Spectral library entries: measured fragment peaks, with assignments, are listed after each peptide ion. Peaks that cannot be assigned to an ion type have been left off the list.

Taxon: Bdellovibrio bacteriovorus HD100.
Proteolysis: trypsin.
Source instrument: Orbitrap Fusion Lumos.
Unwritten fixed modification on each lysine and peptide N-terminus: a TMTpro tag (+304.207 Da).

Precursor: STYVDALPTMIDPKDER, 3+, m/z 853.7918
215.1015  3.1 [internal-VD];
304.1606  70.5 [y(2)];
312.1359  3.6 [internal-PTM-H2O];
330.1467  2.9 [internal-PTM];
378.1671  3.2 [internal-YVD];
392.2458  13.6 [b(1)];
461.2047  3.7 [internal-TMID];
474.7741  100.0 [y(5)++];
493.2938  19.6 [b(2)];
523.7764  4.1 [y(6)-NH3++];
558.2566  5.1 [internal-PTMID];
628.3607  5.3 [a(3)];
645.3869  18.7 [internal-DPK];
654.3494  3.6 [y(8)++];
656.3558  50.1 [b(3)];
753.4005  35.0 [y(10)++];
755.4249  16.6 [b(4)];
845.4608  4.2 [y(12)++];
870.4503  58.0 [b(5)];
931.5176  10.4 [y(5)-NH3];
941.4871  67.7 [b(6)];
948.5406  90.6 [y(5)];
1026.5730  7.7 [a(7)];
1054.5725  43.5 [b(7)];
1063.5696  12.3 [y(6)];
1128.5970  6.1 [b(15)++];
1307.6949  4.1 [y(8)];
1408.7384  6.4 [y(9)];
1488.7704  4.7 [y(10)-NH3];
1505.7938  51.3 [y(10)];
1611.8208  10.6 [b(12)];
1612.8292  12.1 [b(12) 13C];
1804.9403  4.6 [y(13)]
Confidence in the match: almost certain

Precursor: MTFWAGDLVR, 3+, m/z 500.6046
120.0808  67.1 [imm. F];
159.0916  100.0 [imm. W];
387.2715  50.4 [y(3)];
537.3036  85.9 [b(2)];
559.3195  56.7 [y(5)];
630.3574  77.1 [y(6)];
656.3732  27.8 [a(3)];
684.3707  38.4 [b(3)]
Confidence in the match: almost certain

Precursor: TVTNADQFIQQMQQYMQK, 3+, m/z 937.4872
120.0807  16.8 [imm. F];
244.0923  12.0 [internal-DQ];
257.1243  24.3 [internal-QQ];
260.1057  13.7 [internal-QM];
388.1641  25.0 [internal-QQM];
406.2617  12.0 [b(1)];
451.3194  100.0 [y(1)];
505.3312  53.7 [b(2)];
562.3510  23.4 [y(2)-NH3];
579.3786  61.6 [y(2)];
606.3774  24.6 [b(3)];
710.4180  78.2 [y(3)];
720.4214  42.6 [b(4)];
791.4579  34.6 [b(5)];
873.4806  43.2 [y(4)];
906.4840  61.4 [b(6)];
1001.5410  12.8 [y(5)];
1034.5413  61.4 [b(7)];
1129.6052  18.7 [y(6)];
1153.6132  15.2 [a(8)];
1164.5803  10.6 [b(8)-NH3];
1181.6071  59.6 [b(8)];
1294.6959  32.4 [b(9)];
1422.7614  15.8 [b(10)]
Confidence in the match: almost certain

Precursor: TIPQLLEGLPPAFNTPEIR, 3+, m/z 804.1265
169.0965  3.7 [internal-PA];
226.1181  13.1 [internal-PQ];
227.1751  1.7 [internal-LL];
243.1331  6.4 [internal-LE];
266.1487  2.3 [internal-PPA];
288.2021  11.9 [y(2)];
300.1544  10.8 [internal-LEG];
339.2017  7.3 [internal-IPQ];
406.2618  14.5 [b(1)];
491.3505  4.2 [a(2)];
497.2702  3.1 [y(4)-NH3];
501.3359  7.4 [b(2)-H2O];
514.2986  11.1 [y(4)];
519.3455  82.4 [b(2)];
522.7750  12.7 [y(9)++];
571.3018  56.4 [y(10)++];
615.3439  5.1 [y(5)];
628.3063  3.2 [internal-PPAFNT];
638.3503  3.8 [internal-PQLLEG];
716.4619  4.5 [a(4)];
729.3852  9.1 [y(6)];
744.4557  80.8 [b(4)];
829.5410  4.5 [a(5)];
857.5395  41.8 [b(5)];
876.4537  9.5 [y(7)];
947.4914  10.6 [y(8)];
970.6219  7.6 [b(6)];
1044.5441  25.7 [y(9)];
1123.5886  3.8 [y(10)-H2O];
1124.5743  8.1 [y(10)-NH3];
1141.5959  100.0 [y(10)];
1156.6873  12.1 [b(8)];
1241.7789  3.4 [a(9)];
1269.7699  4.4 [b(9)];
1311.7021  7.1 [y(12)];
1440.7422  3.8 [y(13)]
Confidence in the match: almost certain